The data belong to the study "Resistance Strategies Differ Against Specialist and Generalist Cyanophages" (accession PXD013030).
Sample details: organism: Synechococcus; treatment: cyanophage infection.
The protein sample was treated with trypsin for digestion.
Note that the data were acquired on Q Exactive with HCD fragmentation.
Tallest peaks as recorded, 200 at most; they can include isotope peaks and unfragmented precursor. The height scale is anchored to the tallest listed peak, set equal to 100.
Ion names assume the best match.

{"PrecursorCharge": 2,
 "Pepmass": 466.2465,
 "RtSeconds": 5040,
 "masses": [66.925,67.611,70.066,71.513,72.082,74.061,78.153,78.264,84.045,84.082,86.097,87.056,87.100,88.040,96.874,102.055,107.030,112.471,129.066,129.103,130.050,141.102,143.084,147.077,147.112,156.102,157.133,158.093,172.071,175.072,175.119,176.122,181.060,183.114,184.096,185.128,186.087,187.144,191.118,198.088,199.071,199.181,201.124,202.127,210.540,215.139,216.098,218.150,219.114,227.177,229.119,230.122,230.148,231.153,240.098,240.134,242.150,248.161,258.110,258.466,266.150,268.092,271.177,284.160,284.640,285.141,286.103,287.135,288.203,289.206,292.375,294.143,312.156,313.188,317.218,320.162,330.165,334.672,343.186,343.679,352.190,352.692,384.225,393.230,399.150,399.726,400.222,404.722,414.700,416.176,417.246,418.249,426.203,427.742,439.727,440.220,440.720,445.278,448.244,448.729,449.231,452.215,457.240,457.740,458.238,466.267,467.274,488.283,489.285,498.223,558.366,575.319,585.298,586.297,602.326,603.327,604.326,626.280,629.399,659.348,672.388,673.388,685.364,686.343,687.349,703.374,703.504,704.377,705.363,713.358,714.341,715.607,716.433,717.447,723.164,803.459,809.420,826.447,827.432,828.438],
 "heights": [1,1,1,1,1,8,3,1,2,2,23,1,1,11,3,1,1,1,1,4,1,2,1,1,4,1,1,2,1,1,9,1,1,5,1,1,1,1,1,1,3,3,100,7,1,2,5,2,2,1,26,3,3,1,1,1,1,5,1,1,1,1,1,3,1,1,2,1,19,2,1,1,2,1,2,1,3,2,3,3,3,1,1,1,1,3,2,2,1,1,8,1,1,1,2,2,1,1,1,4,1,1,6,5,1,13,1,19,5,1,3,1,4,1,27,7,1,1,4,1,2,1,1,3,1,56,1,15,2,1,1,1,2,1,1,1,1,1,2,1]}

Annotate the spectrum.
175.119 [y1+ +R]; 288.203 [y2+ +I]; 417.246 [y3+ +E]; 488.283 [y4+ +A]; 602.326 [y5+ +N]; 703.374 [y6+ +T]; 352.190 [y6++]; 229.119 [b2+ +DL]; 330.165 [b3+ +T]; 158.093 [y1-NH3+]; 271.177 [y2-NH3+]; 400.222 [y3-NH3+]; 585.298 [y5-NH3+]; 685.364 [y6-H2O+]; 686.343 [y6-NH3+]; 343.186 [y6-H2O++]; 343.679 [y6-NH3++]; 399.726 [y7-H2O++]; 312.156 [b3-H2O+]; 426.203 [b4-H2O+]; 498.223 [b5-NH3+]; 626.280 [b6-H2O+]; 88.040 [a1+]; 201.124 [a2+]; 457.240 [precursor-H2O++]; 186.087 [NA internal]; 187.144 [LT-CO internal]; 198.088 [TN-H2O internal]; 215.139 [LT internal]; 216.098 [TN internal]; 287.135 [TNA internal]; 416.176 [TNAE internal]; 74.061 [T immonium]; 84.045 [E-H2O immonium]; 86.097 [L/I immonium]; 87.056 [N immonium]; 102.055 [E immonium]; 87.100 [L/I immonium isotope]; 176.122 [y1+ isotope]; 202.127 [a2+ isotope]; 230.122 [b2+ isotope]; 289.206 [y2+ isotope]; 352.692 [y6++ isotope]; 418.249 [y3+ isotope]; 457.740 [precursor-H2O++ isotope]; 458.238 [precursor-H2O++ 2nd isotope]; 489.285 [y4+ isotope]; 586.297 [y5-NH3+ isotope]; 603.327 [y5+ isotope]; 604.326 [y5+ 2nd isotope]; 687.349 [y6-NH3+ isotope]; 704.377 [y6+ isotope]

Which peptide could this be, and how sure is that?
DLTNAEIR (firm, 99%)